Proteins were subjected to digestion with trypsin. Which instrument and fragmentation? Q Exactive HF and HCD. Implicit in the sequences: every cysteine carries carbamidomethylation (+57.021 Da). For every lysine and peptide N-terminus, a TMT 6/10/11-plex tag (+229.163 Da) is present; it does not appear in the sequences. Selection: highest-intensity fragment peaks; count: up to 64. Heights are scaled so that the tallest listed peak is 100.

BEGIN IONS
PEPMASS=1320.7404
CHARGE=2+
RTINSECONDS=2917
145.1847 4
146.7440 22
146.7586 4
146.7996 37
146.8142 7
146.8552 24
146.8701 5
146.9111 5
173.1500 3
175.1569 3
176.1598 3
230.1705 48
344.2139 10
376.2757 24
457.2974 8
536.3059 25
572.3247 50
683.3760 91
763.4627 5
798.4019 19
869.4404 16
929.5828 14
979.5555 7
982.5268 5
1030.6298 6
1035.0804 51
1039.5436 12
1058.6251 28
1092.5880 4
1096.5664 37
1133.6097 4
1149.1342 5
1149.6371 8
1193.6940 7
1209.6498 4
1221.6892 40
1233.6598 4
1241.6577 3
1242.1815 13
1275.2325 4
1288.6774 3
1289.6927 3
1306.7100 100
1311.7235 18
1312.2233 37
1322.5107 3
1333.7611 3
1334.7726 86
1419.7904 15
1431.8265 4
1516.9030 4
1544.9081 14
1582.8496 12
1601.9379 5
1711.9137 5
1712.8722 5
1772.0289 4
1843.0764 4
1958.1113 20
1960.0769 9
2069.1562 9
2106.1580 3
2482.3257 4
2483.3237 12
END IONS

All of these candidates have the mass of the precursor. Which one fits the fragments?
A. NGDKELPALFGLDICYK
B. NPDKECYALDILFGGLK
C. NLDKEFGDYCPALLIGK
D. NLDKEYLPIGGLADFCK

Choice D, NLDKEYLPIGGLADFCK. Match counts for b and y ions: 3 for A, 3 for B, 12 for C and 30 for D.

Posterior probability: 99%
Assigned peaks:
230.1705  tag ion
344.2139  b1
376.2757  y1
457.2974  b2
536.3059  y2
572.3247  b3
683.3760  y3
798.4019  y4
869.4404  y5
929.5828  b4
979.5555  b14++
982.5268  y6
1030.6298  a5
1035.0804  y14++
1039.5436  y7
1058.6251  b5
1092.5880  y15++
1096.5664  y8
1149.1342  y16++
1149.6371  y16++ isotope
1193.6940  a6
1209.6498  y9
1221.6892  b6
1306.7100  y10
1311.7235  p-H2O++
1312.2233  p-NH3++
1334.7726  b7
1419.7904  y11
1431.8265  b8
1544.9081  b9
1582.8496  y12
1601.9379  b10
1772.0289  b12
1843.0764  b13
1958.1113  b14
2069.1562  y14